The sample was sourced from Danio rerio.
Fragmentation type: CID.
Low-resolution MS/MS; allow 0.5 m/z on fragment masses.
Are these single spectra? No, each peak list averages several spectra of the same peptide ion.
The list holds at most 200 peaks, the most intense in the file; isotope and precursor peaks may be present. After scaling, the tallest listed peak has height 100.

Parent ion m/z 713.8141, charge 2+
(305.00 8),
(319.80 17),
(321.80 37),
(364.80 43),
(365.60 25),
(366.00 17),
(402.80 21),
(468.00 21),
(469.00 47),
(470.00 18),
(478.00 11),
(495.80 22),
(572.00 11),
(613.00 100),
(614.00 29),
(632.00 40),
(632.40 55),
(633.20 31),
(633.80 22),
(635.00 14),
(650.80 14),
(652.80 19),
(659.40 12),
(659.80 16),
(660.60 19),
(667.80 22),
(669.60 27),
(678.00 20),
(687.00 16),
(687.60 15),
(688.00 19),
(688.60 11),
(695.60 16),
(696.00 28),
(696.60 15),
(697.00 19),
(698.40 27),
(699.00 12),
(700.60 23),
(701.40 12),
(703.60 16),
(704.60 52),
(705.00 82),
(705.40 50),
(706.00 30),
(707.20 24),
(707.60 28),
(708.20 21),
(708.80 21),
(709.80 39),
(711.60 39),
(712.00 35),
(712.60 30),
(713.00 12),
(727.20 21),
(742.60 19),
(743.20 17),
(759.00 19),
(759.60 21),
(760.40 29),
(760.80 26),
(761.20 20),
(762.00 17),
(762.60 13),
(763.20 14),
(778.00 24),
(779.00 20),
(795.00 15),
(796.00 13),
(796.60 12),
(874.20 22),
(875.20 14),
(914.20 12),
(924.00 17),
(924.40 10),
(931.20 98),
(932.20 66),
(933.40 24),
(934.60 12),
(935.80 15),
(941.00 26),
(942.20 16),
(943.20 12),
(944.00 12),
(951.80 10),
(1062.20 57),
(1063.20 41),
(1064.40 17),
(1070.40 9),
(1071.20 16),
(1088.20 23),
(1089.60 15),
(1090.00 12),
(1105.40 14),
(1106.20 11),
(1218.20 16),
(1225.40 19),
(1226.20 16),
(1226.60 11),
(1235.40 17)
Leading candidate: SNYMGNQYFFR
P(correct): 0.99
Modified residues: none
Formula: C65H87N17O18S
Matched intensity: 33%
Identified fragments: 321.80 -> y2, 364.80 -> b3, 468.00 -> a4, 469.00 -> y3, 470.00 -> y3 iso1, 478.00 -> b4-H2O, 495.80 -> b4, 613.00 -> y9++, 632.00 -> y4, 705.00 -> precursor-H2O++, 778.00 -> b7-NH3, 795.00 -> b7, 874.20 -> y6, 875.20 -> y6 iso1, 931.20 -> y7, 932.20 -> y7 iso1, 1062.20 -> y8, 1063.20 -> y8 iso1, 1088.20 -> b9-NH3, 1225.40 -> y9